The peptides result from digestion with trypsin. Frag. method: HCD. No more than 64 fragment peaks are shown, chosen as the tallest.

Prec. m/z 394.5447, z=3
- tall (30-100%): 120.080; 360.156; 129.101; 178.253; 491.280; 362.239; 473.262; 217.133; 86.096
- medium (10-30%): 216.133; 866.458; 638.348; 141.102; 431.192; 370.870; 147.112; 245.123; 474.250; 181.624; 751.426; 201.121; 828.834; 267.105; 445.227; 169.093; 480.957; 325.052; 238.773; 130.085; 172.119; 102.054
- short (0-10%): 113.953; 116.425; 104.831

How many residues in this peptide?
It has 10 residues.

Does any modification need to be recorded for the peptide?
Nope.

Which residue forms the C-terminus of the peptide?
Lysine (K).

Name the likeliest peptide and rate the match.
APFDLFESKK
Posterior probability: 99%

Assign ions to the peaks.
86.096 [imm L/I] | 102.054 [imm E] | 120.080 [imm F] | 129.101 [y1-H2O] | 130.085 [y1-NH3] | 141.102 [a2] | 147.112 [y1] | 181.624 [y3²⁺] | 216.133 [internal SK] | 360.156 [internal PFD] | 362.239 [y3] | 431.192 [b4] | 474.250 [y4-NH3] | 491.280 [y4] | 638.348 [y5] | 751.426 [y6] | 866.458 [y7]